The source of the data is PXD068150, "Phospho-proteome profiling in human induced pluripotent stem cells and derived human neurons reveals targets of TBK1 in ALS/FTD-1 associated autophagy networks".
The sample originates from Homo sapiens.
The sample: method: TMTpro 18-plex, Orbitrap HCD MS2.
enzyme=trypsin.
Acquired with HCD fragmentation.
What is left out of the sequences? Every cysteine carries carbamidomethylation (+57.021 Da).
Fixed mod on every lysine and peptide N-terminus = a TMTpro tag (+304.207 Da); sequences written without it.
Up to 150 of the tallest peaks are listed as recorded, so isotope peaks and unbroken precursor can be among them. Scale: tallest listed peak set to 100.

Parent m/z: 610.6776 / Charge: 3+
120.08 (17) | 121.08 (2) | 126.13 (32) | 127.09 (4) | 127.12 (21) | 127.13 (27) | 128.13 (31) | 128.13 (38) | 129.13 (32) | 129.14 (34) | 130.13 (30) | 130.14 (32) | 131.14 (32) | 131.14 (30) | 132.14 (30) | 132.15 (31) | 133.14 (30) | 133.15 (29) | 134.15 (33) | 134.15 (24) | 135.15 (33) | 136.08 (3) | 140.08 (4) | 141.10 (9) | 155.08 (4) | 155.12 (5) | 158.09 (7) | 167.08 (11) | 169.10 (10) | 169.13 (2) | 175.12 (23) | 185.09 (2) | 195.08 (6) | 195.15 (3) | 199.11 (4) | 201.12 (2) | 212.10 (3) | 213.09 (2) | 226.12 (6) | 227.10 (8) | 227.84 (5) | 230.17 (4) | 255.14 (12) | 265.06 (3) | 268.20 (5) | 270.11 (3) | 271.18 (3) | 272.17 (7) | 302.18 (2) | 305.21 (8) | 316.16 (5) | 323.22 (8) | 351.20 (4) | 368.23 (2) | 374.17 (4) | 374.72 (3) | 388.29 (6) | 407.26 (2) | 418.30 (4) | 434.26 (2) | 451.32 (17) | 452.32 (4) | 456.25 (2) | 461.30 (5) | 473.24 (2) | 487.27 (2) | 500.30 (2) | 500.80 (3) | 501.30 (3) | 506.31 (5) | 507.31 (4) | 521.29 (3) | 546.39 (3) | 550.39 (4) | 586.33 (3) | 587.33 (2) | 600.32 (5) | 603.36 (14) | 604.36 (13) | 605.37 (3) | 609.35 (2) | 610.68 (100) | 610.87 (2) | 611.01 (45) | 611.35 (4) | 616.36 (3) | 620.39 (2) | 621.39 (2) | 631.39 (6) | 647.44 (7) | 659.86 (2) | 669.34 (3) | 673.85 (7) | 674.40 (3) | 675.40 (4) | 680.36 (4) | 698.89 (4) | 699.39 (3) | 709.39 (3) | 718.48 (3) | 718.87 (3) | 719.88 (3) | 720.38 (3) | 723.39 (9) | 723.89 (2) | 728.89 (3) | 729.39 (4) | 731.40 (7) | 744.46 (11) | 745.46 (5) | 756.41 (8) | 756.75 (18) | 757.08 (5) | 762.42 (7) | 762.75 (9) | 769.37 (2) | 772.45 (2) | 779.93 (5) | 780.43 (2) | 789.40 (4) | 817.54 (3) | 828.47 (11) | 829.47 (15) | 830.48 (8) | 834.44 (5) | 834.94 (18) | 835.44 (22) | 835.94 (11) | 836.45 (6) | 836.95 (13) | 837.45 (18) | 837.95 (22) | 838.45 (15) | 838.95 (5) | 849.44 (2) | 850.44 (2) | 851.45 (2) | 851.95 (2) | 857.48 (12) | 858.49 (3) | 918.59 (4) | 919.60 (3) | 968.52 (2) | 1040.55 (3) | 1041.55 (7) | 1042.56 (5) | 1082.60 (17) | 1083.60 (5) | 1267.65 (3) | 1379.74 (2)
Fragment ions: 610.68 prec^3+, 611.01 prec^3+ isotope, 128.13 reporter ion, 129.14 reporter ion, 135.15 reporter ion, 134.15 reporter ion, 130.14 reporter ion, 126.13 reporter ion, 131.14 reporter ion, 129.13 reporter ion, 128.13 reporter ion, 132.15 reporter ion, 131.14 reporter ion, 132.14 reporter ion, 130.13 reporter ion, 133.14 reporter ion, 133.15 reporter ion, 127.13 reporter ion, 134.15 reporter ion, 175.12 y1, 127.12 reporter ion, 120.08 Imm-F, 1082.60 y9, 255.14 y2-17, 857.48 y7, 723.39 b10^2+, 305.21 whole tag, 673.85 b9^2+, 272.17 y2, 158.09 y1-17, 731.40 b4-17, 631.39 y5, 1083.60 y9 isotope, 600.32 b8^2+, 779.93 b11^2+, 374.17 PEF internal, 698.89 y12^2+, 611.35 prec^3+ 2nd isotope, 858.49 y7 isotope, 521.29 b2, 374.72 b4^2+, 699.39 y12^2+ isotope, 723.89 b10^2+ isotope, 780.43 b11^2+ isotope, 434.26 b1, 473.24 PEFV internal, 968.52 y8-17, 487.27 b6^2+, 368.23 y3-17, 121.08 Imm-F isotope, 1379.74 y12-17
Best candidate: ESARPQPEFVLPR
P(correct): 0.99
Modified residues: only the fixed ones
Monoisotopic mass: 1829.0120 Da
Explained intensity: 61%
Backbone bonds with an ion: 9 of 12
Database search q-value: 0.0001
Neutral mass: 1829.011 Da